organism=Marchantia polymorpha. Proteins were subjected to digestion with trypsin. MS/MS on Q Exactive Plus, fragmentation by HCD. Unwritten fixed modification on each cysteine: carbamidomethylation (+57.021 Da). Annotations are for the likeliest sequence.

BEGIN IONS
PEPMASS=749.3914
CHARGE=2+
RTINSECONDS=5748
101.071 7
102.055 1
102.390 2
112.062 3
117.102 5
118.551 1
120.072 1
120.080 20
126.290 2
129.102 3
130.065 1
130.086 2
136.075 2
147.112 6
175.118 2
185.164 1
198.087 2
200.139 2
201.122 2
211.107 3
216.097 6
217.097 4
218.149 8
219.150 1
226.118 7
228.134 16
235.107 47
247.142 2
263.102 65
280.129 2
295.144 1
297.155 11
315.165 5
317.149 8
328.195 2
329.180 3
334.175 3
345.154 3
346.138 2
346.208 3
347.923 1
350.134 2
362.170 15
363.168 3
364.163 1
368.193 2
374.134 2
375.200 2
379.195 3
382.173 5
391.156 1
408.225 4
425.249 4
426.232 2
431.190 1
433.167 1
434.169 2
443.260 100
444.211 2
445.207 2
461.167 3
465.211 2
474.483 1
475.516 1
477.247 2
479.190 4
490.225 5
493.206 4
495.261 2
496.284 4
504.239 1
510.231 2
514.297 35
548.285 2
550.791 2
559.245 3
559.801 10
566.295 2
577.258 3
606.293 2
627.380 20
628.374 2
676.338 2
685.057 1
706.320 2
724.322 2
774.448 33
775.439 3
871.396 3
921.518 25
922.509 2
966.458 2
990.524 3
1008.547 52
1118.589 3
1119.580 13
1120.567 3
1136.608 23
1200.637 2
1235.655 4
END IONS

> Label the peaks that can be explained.
y4+ at 443.260 | b2+ at 263.102 | y9+ at 1008.547 | a2+ at 235.107 | y5+ at 514.297 | y7+ at 774.448 | y8+ at 921.518 | y10+ at 1136.608 | y6+ at 627.380 | immonium F at 120.080 | VQ internal at 228.134 | b3+ at 362.170 | y10-NH3+ at 1119.580 | APQ internal at 297.155 | y10-H2O++ at 559.801 | y2+ at 218.149 | PQ internal at 226.118 | immonium Q at 101.071 | y1+ at 147.112 | QS internal at 216.097 | b4+ at 490.225 | SFF internal at 382.173 | VQS internal at 315.165 | y4-H2O+ at 425.249 | FFL internal at 408.225 | a3+ at 334.175 | y1-H2O+ at 129.102 | b5+ at 577.258 | y3-NH3+ at 329.180 | y3+ at 346.208 | QSF internal at 363.168 | b7+ at 871.396 | y10-H2O+ at 1118.589 | b5-H2O+ at 559.245 | QSF-H2O internal at 345.154 | y2-H2O+ at 200.139 | y4-NH3+ at 426.232 | y1-NH3+ at 130.086 | FV internal at 247.142 | y3-H2O+ at 328.195 | QSFF internal at 510.231 | b6-H2O+ at 706.320 | y2-NH3+ at 201.122 | APQA internal at 368.193 | SFFL internal at 495.261 | QS-H2O internal at 198.087 | FVQ internal at 375.200 | b6+ at 724.322 | FV-CO internal at 219.150 | FF internal at 295.144 | SFF-H2O internal at 364.163

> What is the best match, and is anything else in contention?
#1 N(+0.98)FVQSFFLAPQAK 0.99

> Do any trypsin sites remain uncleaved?
Zero missed sites.